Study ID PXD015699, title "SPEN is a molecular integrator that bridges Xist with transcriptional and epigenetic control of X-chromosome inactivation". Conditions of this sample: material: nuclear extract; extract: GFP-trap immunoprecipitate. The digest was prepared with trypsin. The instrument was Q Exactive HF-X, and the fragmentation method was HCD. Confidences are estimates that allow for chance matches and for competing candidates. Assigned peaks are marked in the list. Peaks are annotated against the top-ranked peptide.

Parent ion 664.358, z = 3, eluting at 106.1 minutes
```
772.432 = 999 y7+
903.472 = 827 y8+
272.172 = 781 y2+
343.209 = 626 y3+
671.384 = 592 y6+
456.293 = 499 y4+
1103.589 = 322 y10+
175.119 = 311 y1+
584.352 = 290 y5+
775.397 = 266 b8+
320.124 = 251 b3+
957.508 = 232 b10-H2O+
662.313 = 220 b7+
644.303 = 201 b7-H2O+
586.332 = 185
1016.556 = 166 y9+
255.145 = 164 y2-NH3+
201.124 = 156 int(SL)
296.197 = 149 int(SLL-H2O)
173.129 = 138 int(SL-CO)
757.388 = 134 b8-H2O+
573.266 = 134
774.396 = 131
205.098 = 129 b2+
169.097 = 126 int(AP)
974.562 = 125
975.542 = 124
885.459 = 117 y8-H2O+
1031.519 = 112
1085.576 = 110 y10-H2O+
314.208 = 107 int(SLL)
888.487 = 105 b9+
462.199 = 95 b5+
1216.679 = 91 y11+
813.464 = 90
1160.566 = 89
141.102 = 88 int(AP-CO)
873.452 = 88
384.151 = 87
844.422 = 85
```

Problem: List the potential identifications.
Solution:
1. FGDAASLLLSLMTSQIAPR (99%)

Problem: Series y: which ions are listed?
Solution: y1, y2, y3, y4, y5, y6, y7, y8, y9, y10 and y11.

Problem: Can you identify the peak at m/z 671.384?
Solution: The signal at m/z 671.384 corresponds to y6+, namely the last 6 residues (SQIAPR), charge 1+.

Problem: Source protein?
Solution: Nuclear pore complex protein Nup85 (Nup85, Q8R480), residues 553 to 571.

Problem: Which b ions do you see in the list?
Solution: b2, b3, b5, b7, b8 and b9.